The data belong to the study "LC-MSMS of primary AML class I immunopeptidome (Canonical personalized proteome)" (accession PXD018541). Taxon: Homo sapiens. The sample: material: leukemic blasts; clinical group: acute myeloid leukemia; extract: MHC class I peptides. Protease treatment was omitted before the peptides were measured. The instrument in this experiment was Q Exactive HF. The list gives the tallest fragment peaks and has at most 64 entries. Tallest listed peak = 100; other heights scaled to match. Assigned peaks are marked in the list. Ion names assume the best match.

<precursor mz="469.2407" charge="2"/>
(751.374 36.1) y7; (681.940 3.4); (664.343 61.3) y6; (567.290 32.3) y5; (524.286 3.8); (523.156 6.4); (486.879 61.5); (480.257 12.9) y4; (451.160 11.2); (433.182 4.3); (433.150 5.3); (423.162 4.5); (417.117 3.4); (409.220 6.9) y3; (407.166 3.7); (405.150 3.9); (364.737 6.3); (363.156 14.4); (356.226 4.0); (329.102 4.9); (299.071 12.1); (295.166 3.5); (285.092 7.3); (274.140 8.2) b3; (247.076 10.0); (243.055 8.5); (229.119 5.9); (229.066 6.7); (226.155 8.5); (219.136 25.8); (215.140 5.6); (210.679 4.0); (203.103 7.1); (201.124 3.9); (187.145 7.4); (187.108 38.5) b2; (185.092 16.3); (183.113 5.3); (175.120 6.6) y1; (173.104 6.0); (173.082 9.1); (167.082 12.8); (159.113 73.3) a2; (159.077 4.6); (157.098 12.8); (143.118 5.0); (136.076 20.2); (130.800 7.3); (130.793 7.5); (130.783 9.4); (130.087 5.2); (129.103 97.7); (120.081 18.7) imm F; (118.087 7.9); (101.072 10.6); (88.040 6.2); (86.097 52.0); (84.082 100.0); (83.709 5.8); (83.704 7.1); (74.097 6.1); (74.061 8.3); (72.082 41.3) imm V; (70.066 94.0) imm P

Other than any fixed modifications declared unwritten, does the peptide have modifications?
None to report.

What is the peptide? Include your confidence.
SVSPSASFR, probability 99%

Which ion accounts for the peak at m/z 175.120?
Ion y1 is the peak at m/z 175.120: the last residue (R), charge 1+.

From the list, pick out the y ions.
y1, y3, y4, y5, y6 and y7.